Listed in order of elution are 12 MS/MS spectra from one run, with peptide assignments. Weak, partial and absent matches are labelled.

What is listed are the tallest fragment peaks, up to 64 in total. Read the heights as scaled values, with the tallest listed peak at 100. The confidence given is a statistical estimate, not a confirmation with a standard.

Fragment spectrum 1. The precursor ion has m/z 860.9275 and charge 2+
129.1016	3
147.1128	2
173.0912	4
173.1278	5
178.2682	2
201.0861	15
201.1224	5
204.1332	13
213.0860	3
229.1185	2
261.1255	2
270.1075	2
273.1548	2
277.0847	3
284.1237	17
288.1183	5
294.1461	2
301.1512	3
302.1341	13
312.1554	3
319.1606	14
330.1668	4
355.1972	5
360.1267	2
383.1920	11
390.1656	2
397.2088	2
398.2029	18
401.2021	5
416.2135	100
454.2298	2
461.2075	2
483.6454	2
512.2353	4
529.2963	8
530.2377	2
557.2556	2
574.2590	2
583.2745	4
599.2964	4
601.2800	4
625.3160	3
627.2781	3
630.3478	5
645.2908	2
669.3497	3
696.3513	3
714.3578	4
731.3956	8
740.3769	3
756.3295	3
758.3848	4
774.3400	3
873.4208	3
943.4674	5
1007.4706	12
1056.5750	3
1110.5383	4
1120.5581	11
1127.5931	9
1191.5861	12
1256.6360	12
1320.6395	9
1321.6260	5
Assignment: unassigned

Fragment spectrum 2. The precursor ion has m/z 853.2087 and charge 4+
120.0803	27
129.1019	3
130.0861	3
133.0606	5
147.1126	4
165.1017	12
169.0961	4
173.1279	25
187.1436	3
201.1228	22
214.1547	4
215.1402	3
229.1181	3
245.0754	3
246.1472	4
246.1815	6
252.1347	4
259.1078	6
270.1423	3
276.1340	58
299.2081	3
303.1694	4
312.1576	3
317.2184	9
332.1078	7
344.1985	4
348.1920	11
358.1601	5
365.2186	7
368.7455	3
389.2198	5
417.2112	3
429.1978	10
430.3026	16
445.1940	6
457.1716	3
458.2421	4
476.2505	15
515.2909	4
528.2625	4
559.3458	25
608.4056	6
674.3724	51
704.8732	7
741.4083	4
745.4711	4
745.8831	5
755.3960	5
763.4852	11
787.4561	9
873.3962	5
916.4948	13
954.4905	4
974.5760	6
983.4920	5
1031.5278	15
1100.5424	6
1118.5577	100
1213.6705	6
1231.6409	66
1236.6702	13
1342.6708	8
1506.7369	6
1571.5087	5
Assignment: none found

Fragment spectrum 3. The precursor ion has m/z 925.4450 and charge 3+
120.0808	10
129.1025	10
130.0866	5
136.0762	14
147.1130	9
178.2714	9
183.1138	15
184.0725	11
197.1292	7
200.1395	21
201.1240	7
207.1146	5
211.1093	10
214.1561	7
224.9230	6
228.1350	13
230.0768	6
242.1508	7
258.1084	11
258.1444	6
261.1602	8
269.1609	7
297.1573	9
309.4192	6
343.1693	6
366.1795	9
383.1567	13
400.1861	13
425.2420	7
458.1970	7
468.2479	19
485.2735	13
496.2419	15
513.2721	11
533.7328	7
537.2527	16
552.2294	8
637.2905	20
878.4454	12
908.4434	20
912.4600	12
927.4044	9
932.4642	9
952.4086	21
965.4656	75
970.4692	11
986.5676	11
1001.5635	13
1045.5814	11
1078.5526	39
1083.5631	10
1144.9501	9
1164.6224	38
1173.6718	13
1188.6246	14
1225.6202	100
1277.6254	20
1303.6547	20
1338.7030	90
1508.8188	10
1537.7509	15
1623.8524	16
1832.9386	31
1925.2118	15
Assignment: no confident match
Some peaks fit a peptide that may have been co-isolated: QVDGIIFLGGTITEEMK [z=2] - y1 (147.1130), b2 (228.1350), b4 (400.1861), y5 (637.2905), y8 (908.4434), y9 (965.4656), y11 (1225.6202), y12 (1338.7030)

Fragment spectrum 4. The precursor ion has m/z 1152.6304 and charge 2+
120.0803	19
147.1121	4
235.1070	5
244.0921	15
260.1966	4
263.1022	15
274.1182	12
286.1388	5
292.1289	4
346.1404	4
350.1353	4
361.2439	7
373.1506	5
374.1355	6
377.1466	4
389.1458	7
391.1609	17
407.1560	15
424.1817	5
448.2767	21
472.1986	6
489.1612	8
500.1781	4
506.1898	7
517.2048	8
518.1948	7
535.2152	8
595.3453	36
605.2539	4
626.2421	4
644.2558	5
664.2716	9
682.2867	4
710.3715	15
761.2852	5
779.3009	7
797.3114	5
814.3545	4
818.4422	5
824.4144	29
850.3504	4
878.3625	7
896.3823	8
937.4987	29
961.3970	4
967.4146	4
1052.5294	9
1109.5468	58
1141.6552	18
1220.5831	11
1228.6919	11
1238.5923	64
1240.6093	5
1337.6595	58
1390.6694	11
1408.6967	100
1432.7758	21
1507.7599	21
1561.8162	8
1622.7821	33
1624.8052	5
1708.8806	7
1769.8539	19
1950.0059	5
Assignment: unidentified
Some peaks fit a peptide that may have been co-isolated: GSFDQFDVAVEGDINDFSTLK [z=2] - y1 (147.1121), y2 (260.1966), b3 (292.1289), y3 (361.2439), b4 (407.1560), y4 (448.2767), b5 (535.2152), y5 (595.3453), b6 (682.2867), y6 (710.3715), b7 (797.3114), y7 (824.4144), b8 (896.3823), y8 (937.4987), b9 (967.4146), y9 (1052.5294), y10 (1109.5468), y11 (1238.5923), y12 (1337.6595), y13 (1408.6967), y14 (1507.7599), y15 (1622.7821), y16 (1769.8539)

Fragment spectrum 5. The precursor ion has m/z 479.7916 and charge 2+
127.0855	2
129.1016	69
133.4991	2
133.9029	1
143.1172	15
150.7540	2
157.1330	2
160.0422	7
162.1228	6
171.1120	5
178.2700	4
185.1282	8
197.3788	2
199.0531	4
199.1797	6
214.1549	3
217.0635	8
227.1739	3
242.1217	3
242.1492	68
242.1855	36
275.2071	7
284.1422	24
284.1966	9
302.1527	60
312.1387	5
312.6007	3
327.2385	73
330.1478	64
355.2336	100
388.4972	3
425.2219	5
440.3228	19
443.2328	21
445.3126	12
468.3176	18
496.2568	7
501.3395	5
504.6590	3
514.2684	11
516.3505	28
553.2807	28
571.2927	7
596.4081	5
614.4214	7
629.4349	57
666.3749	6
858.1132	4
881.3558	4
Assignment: no reliable match

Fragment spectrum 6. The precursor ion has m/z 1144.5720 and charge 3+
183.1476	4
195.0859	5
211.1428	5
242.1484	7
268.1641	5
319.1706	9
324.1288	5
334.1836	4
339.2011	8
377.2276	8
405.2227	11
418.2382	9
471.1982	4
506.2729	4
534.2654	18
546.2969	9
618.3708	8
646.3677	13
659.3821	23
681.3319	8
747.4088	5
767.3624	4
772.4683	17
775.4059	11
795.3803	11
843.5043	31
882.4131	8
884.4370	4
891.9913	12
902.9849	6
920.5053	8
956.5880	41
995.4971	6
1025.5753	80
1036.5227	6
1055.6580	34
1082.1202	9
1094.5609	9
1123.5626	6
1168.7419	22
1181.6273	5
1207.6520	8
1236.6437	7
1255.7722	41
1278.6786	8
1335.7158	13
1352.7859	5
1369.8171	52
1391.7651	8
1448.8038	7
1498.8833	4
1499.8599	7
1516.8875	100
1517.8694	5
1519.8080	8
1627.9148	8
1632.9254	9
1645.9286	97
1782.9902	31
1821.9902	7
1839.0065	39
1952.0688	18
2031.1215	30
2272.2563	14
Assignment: not identified

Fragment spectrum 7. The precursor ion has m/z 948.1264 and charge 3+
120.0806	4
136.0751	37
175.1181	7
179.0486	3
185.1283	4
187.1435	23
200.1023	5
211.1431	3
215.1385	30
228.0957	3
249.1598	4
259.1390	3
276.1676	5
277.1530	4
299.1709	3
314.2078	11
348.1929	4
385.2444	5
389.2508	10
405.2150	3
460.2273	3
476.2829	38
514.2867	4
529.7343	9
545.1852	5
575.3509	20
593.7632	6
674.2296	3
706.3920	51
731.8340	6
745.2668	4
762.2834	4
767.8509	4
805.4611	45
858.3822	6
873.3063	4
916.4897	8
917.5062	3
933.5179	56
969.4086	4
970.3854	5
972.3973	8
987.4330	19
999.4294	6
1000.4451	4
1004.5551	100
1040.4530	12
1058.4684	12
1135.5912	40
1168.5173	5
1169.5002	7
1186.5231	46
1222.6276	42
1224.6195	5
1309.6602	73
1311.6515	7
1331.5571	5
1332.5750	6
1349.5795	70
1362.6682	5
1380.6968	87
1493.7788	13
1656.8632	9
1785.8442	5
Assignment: no peptide assigned

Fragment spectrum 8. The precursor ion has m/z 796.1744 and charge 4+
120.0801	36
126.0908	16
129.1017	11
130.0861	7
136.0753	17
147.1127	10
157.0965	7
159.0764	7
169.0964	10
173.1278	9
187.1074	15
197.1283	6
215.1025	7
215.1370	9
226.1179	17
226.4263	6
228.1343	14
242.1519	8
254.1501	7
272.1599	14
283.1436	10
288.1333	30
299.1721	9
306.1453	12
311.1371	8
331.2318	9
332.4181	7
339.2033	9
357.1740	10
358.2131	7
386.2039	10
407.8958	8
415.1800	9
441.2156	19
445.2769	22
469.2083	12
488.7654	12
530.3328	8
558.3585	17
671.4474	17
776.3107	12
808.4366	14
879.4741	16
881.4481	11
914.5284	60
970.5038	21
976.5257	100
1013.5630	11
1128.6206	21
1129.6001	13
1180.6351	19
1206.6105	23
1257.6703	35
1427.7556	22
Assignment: unassigned

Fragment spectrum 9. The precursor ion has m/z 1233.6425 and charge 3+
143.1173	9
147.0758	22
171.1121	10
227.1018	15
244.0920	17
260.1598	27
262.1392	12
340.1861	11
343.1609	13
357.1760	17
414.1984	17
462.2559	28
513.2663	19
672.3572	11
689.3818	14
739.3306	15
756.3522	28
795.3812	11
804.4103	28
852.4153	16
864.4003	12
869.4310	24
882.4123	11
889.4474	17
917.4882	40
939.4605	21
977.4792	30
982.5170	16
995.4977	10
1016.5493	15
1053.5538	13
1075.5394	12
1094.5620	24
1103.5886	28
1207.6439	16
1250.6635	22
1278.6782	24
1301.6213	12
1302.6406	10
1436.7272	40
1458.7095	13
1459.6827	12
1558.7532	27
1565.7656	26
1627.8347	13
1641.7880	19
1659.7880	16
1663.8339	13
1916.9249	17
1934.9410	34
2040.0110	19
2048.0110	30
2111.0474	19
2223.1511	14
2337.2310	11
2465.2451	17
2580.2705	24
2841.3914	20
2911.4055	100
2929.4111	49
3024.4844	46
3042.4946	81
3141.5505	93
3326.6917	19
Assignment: no confident match

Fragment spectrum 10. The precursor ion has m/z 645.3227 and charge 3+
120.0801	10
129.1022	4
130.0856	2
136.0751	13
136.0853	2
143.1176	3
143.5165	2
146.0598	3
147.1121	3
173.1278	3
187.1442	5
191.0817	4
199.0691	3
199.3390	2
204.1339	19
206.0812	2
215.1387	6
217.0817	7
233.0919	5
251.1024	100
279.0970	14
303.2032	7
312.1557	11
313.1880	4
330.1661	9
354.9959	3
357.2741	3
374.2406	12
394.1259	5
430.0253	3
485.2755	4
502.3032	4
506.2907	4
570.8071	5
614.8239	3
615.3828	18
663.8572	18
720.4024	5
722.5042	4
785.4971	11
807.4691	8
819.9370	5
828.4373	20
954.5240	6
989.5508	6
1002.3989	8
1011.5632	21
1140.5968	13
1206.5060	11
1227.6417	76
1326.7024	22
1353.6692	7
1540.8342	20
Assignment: unidentified

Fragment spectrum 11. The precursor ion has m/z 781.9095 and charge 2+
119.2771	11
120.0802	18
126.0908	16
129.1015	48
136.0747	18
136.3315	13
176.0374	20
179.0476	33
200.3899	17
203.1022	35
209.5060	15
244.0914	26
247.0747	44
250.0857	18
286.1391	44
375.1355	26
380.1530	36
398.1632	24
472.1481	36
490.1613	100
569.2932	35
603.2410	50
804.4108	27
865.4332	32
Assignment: no reliable match

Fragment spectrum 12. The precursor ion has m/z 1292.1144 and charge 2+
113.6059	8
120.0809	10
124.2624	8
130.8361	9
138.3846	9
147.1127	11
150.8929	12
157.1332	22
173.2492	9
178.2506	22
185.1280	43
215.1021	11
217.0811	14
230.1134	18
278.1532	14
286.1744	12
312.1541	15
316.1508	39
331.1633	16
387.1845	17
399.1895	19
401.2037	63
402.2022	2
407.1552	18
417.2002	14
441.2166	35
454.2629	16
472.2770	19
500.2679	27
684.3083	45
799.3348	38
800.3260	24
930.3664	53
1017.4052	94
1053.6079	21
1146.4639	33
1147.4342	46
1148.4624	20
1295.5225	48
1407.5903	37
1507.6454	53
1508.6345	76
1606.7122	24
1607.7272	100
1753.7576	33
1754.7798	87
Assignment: not identified

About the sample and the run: The sample was sourced from Staphylococcus aureus. The study asks how Staphylococcus aureus maintains population fitness in stationary phase after growth with excess glucose, proposing that acetate-induced protein damage triggers ClpXP-dependent cell death by degrading antioxidant capacity. Proteomes of a clpP mutant and wild type were compared in stationary phase, with three biological replicates per group. The digestion used trypsin. The data come from Orbitrap Fusion Lumos.